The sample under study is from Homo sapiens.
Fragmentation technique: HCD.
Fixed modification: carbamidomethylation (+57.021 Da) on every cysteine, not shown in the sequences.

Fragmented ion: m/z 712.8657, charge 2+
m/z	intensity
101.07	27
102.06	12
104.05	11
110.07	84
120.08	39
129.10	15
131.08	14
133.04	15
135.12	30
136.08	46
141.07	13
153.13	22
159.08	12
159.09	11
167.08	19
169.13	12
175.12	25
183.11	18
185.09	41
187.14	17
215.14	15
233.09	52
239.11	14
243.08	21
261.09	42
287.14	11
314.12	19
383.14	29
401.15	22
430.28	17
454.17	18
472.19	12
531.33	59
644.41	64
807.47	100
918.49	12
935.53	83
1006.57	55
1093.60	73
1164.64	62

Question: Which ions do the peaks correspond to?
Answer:
175.12	y1 +R
430.28	y4 +AAL
531.33	y5 +T
644.41	y6 +I
807.47	y7 +Y
935.53	y8 +Q
1006.57	y9 +A
1093.60	y10 +S
1164.64	y11 +A
261.09	b2 +EM
243.08	b2-H2O
314.12	b3-H2O
401.15	b4-H2O
472.19	b5-H2O
102.06	a1
233.09	a2
131.08	int(AS-CO)
141.07	int(AS-H2O)
159.08	int(AS)
187.14	int(IT-CO)
215.14	int(IT)
287.14	int(SAQ)
101.07	Imm-Q
104.05	Imm-M
136.08	Imm-Y

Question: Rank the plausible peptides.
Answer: EMASAQYITAALR (0.99)

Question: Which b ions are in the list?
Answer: b2.

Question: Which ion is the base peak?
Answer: The ion observed at m/z 807.47 is y7. It represents the last 7 residues (YITAALR), charge 1+.